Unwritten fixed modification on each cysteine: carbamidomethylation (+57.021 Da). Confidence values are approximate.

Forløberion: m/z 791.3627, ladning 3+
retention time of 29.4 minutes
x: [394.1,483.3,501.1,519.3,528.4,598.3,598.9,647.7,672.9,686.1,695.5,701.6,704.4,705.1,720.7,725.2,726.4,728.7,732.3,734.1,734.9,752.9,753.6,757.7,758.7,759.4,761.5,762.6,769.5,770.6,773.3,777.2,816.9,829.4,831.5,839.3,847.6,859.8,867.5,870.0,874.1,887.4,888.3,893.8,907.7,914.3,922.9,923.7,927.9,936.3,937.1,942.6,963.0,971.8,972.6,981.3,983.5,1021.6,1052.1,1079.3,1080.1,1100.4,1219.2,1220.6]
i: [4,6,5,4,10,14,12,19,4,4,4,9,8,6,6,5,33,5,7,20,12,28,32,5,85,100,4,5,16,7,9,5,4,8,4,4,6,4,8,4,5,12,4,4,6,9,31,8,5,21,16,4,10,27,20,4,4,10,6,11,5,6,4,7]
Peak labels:
m/z 829.4: y7
m/z 528.4: y9++ +PE
m/z 647.7: y11++ +AS(ph)
m/z 753.6: y13++ +PD
m/z 971.8: y17++
m/z 1021.6: y18++ +V
m/z 1100.4: y20++ +SA
m/z 734.1: y20+++
m/z 867.5: b9
m/z 1079.3: b11 +PD
m/z 942.6: b18++
m/z 598.3: y11-H3PO4++
m/z 704.4: y13-H3PO4++
m/z 887.4: y16-H3PO4++
m/z 922.9: y17-H3PO4++
m/z 963.0: y17-H2O++
m/z 769.5: b9-H3PO4
m/z 936.3: y16++ or a10
m/z 758.7: parent-H3PO4+++
m/z 770.6: b9-H3PO4 M+1
m/z 1080.1: b11 M+1
Call: TASAVAGKT(ph)PDAS(ph)PEPKDQTLK, probability 98%
PTMs: phosphorylation on T9 and phosphorylation on S13
Calculated mass: 2371.0710 Da
Precursor error: -2.0 ppm
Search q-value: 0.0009
From protein: 26S proteasome non-ATPase regulatory subunit 1 (Psmd1, Q3TXS7)

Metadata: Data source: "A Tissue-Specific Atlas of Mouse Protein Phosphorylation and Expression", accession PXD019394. The material is from Mus musculus. The protease used was trypsin. Which instrument and fragmentation? LTQ Orbitrap and CID. Low-resolution MS/MS; allow 0.5 m/z on fragment masses.